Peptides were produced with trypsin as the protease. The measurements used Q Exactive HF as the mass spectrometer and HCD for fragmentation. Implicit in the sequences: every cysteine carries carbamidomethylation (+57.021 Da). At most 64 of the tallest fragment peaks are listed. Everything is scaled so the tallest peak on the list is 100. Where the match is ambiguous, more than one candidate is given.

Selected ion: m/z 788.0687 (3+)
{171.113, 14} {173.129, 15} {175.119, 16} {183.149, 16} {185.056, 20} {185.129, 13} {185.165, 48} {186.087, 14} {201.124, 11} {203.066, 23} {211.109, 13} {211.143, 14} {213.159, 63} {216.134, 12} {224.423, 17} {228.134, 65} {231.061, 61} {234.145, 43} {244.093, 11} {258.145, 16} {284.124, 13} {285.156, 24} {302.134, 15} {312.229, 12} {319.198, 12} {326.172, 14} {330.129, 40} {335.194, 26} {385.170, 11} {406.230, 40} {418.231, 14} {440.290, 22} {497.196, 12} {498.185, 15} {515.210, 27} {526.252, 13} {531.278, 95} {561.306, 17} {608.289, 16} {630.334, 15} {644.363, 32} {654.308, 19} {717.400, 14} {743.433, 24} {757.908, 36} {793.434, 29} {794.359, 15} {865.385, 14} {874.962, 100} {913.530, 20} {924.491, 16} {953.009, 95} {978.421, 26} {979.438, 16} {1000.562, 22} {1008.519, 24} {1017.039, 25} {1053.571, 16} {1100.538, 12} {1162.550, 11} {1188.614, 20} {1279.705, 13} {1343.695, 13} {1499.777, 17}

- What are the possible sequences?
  {"DDVQGVYAGLRPLLAGESDATSK": "near certain"}

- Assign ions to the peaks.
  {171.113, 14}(internal-GL) {173.129, 15}(none) {175.119, 16}(none) {183.149, 16}(internal-PL-28) {185.056, 20}(none) {185.129, 13}(internal-LA) {185.165, 48}(none) {186.087, 14}(internal-QG) {201.124, 11}(none) {203.066, 23}(a2) {211.109, 13}(none) {211.143, 14}(internal-PL) {213.159, 63}(none) {216.134, 12}(y2-18) {224.423, 17}(none) {228.134, 65}(internal-VQ) {231.061, 61}(b2) {234.145, 43}(y2) {244.093, 11}(none) {258.145, 16}(none) {284.124, 13}(none) {285.156, 24}(internal-VQG) {302.134, 15}(a3) {312.229, 12}(none) {319.198, 12}(none) {326.172, 14}(none) {330.129, 40}(b3) {335.194, 26}(y3) {385.170, 11}(none) {406.230, 40}(y4) {418.231, 14}(none) {440.290, 22}(none) {497.196, 12}(b5-18) {498.185, 15}(b5-17) {515.210, 27}(b5) {526.252, 13}(none) {531.278, 95}(none) {561.306, 17}(none) {608.289, 16}(y6) {630.334, 15}(none) {644.363, 32}(none) {654.308, 19}(none) {717.400, 14}(none) {743.433, 24}(none) {757.908, 36}(y15^2) {793.434, 29}(y16^2) {794.359, 15}(y8) {865.385, 14}(y9) {874.962, 100}(y17^2) {913.530, 20}(none) {924.491, 16}(y18^2) {953.009, 95}(y19^2) {978.421, 26}(none) {979.438, 16}(none) {1000.562, 22}(none) {1008.519, 24}(y20-17^2) {1017.039, 25}(y20^2) {1053.571, 16}(none) {1100.538, 12}(none) {1162.550, 11}(none) {1188.614, 20}(y12) {1279.705, 13}(none) {1343.695, 13}(none) {1499.777, 17}(none)

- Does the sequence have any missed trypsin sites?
  There are none.

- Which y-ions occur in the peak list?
  y2, y3, y4, y6, y8, y9, y12, y15, y16, y17, y18, y19 and y20.

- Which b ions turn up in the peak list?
  b2, b3 and b5.